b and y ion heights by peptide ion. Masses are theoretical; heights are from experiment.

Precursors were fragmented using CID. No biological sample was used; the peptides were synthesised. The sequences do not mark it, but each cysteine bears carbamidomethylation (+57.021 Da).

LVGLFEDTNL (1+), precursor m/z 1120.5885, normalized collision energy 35
347.193;10 y(3)
383.265;40 b(4)
462.219;30 y(4)
530.334;150 b(5)
591.262;170 y(5)
659.376;350 b(6)
738.330;400 y(6)
774.403;549 b(7)
851.415;80 y(7)
875.451;689 b(8)
908.436;559 y(8)
989.494;999 b(9)
1007.504;110 y(9)

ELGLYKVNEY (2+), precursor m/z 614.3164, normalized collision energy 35
182.081;260 y(1)
243.134;110 b(2)
300.155;100 b(3)
311.124;130 y(2)
408.200;80 y(6)++
413.239;150 b(4)
425.167;180 y(3)
493.253;80 y(8)++
524.235;549 y(4)
549.795;60 y(9)++
576.303;120 b(5)
652.330;400 y(5)
704.398;40 b(6)
803.466;110 b(7)
815.393;999 y(6)
917.509;160 b(8)
928.477;60 y(7)
985.499;440 y(8)
1046.552;360 b(9)

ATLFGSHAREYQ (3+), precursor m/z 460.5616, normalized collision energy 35
173.092;90 b(2)
433.245;20 b(4)
445.709;20 y(7)++
474.220;170 y(8)++
547.754;370 y(9)++
595.283;20 y(4)
604.296;999 y(10)++
617.304;40 b(11)++
654.820;100 y(11)++

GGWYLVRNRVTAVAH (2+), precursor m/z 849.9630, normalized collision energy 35
687.375;222 b(12)++
736.910;444 b(13)++
772.428;999 b(14)++
832.446;444 b(7)

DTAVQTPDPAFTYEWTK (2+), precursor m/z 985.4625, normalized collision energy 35
387.187;70 b(4)
434.240;30 y(3)
515.246;40 b(5)
563.282;30 y(4)
571.779;10 y(9)++
616.294;170 b(6)
677.819;20 y(11)++
726.346;50 y(5)
728.343;10 y(12)++
792.372;110 y(13)++
827.393;110 y(6)
828.373;30 b(8)
841.907;70 y(14)++
877.425;40 y(15)++
927.949;10 y(16)++
974.462;50 y(7)
1142.552;180 y(9)
1143.532;60 b(11)
1244.579;30 b(12)
1257.579;30 y(10)
1354.631;999 y(11)
1407.643;30 b(13)
1455.679;350 y(12)
1536.685;30 b(14)
1583.738;180 y(13)
1722.765;30 b(15)
1823.812;20 b(16)

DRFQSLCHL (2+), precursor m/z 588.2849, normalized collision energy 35
269.161;247 y(2)
272.135;32 b(2)
374.193;21 b(6)++
419.204;21 b(3)
429.191;204 y(3)
452.721;11 y(7)++
454.208;32 b(7)++
522.738;763 b(8)++
530.771;881 y(8)++
542.276;86 y(4)
547.262;129 b(4)
629.308;129 y(5)
634.294;54 b(5)
747.378;408 b(6)
904.435;75 y(7)
907.409;999 b(7)
1044.468;54 b(8)

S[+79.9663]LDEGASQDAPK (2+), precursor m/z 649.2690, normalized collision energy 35
244.166;939 y(2)
281.090;230 b(2)
315.203;300 y(3)
323.164;20 y(6)++
387.193;20 y(8)++
396.117;140 b(3)
430.230;400 y(4)
451.714;30 y(9)++
509.228;150 y(10)++
525.159;190 b(4)
558.288;310 y(5)
582.181;170 b(5)
645.320;20 y(6)
716.357;350 y(7)
740.250;40 b(7)
773.379;999 y(8)
868.308;100 b(8)
902.421;470 y(9)
983.335;180 b(9)
1017.448;320 y(10)
1054.372;360 b(10)
1151.425;20 b(11)

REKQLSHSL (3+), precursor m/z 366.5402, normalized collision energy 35
132.102;77 y(1)
219.134;423 y(2)
271.656;38 b(4)++
286.151;154 b(2)
328.198;115 b(5)++
342.687;77 y(6)++
356.193;77 y(3)
414.246;615 b(3)
440.243;999 b(7)++
443.225;192 y(4)
483.759;615 b(8)++
556.309;230 y(5)

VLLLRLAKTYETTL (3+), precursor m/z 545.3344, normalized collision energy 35
213.160;88 b(2)
233.150;77 y(2)
326.244;11 b(3)
334.197;22 y(3)
390.279;11 b(7)++
463.240;11 y(4)
586.382;33 b(10)++
595.429;22 b(5)
598.338;11 y(10)++
650.903;66 b(11)++
654.880;55 y(11)++
701.427;395 b(12)++
708.513;11 b(6)
711.422;604 y(12)++
751.951;999 b(13)++
767.964;77 y(13)++
779.550;176 b(7)
855.446;11 y(7)

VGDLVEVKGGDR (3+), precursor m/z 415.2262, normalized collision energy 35
157.097;30 b(2)
175.119;20 y(1)
272.124;20 b(3)
316.180;90 y(6)++
380.701;30 y(7)++
385.208;20 b(4)
404.189;30 y(4)
430.235;80 y(8)++
484.277;20 b(5)
486.777;90 y(9)++
532.284;10 y(5)
544.291;290 y(10)++
572.801;999 y(11)++
613.319;20 b(6)
631.352;10 y(6)

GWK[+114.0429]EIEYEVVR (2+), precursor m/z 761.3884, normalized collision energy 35
244.108;20 b(2)
274.187;50 y(2)
373.256;100 y(3)
429.211;10 b(6)++
486.246;410 b(3)
502.298;180 y(4)
615.289;140 b(4)
639.838;999 y(9)++
665.362;340 y(5)
728.373;210 b(5)
732.878;110 y(10)++
794.404;480 y(6)
857.415;120 b(6)
907.488;440 y(7)
1020.479;90 b(7)
1036.531;679 y(8)
1149.521;70 b(8)
1248.589;70 b(9)
1278.669;50 y(9)
1347.658;100 b(10)

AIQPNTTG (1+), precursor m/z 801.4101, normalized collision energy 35
313.187;70 b(3)
489.230;999 y(5)
524.283;20 b(5)
617.289;200 y(6)
625.330;150 b(6)
726.378;320 b(7)